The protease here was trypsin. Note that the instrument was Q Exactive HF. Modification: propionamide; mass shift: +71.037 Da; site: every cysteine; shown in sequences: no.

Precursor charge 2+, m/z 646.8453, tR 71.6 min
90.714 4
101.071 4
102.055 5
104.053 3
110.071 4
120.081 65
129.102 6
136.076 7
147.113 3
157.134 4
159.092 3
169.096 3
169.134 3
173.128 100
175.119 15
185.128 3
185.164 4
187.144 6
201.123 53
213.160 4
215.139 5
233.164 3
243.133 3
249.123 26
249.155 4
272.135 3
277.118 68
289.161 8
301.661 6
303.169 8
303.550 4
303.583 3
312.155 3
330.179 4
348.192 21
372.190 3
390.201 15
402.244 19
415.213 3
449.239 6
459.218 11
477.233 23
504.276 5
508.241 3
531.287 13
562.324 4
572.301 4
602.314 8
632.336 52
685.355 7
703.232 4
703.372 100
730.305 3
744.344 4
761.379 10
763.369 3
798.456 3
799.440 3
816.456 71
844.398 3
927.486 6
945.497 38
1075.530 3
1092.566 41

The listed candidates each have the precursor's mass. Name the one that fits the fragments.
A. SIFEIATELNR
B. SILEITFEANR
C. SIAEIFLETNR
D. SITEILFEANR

A.

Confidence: 99%
Fragment annotation:
175.12 → y1
289.16 → y2
402.24 → y3
531.29 → y4
632.34 → y5
703.37 → y6
816.46 → y7
945.50 → y8
1092.57 → y9
201.12 → b2
348.19 → b3
477.23 → b4
272.14 → y2-NH3
685.36 → y6-H2O
927.49 → y8-H2O
1075.53 → y9-NH3
330.18 → b3-H2O
459.22 → b4-H2O
572.30 → b5-H2O
173.13 → a2
449.24 → a4
157.13 → int(IA-CO)
185.13 → int(IA)
215.14 → int(EI-CO)
243.13 → int(EI)
249.12 → int(FE-CO)
277.12 → int(FE)
372.19 → int(IFE-H2O)
390.20 → int(IFE)
102.06 → immonium E
120.08 → immonium F